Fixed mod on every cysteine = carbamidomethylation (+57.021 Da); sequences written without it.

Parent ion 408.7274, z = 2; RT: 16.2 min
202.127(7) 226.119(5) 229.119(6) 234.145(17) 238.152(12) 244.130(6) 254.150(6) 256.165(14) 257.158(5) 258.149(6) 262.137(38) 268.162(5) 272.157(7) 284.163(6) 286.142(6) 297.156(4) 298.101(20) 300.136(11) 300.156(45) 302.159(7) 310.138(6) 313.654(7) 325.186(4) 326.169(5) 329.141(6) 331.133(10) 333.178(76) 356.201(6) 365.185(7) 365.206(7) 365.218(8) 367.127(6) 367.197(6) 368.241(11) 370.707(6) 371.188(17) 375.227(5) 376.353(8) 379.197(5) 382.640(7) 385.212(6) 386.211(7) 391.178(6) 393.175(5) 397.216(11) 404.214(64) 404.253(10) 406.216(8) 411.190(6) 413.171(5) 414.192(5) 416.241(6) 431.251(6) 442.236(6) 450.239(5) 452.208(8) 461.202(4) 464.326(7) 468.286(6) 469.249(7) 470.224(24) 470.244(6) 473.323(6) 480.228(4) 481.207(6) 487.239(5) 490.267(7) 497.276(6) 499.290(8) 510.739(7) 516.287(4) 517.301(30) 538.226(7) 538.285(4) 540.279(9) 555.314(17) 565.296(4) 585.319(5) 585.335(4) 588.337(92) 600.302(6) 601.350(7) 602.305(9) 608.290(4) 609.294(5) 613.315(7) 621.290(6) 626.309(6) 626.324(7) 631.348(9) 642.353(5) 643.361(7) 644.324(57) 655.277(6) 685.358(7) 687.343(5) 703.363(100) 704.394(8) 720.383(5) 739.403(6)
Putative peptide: LDALAADK, 0.99
PTMs: none
Molecular formula: C35H61N9O13
Theoretical neutral mass: 815.4389 Da
Intensity explained: 45%
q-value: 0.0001
Protein match: Amino acid ABC transporter, periplasmic amino acid-binding protein (BruAb2_0594, Q578C7)
Neutral mass: 815.440 Da
Interpreted peaks: b2 229.12, y2-H2O 244.13, int ALA 256.17, y2 262.14, a3 272.16, b3 300.16, y3 333.18, y4-H2O 386.21, y4 404.21, y5-H2O 499.29, y5 517.30, b6 555.31, y6 588.34, y7-H2O 685.36, y7 703.36

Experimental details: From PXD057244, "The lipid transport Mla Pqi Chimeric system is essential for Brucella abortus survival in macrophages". Sample from Brucella abortus. Experimental condition: material: cell lysate; extract: Strep-tag affinity pull-down of MpcA (MagStrep XT beads). The protease used was trypsin. Instrument | timsTOF Pro.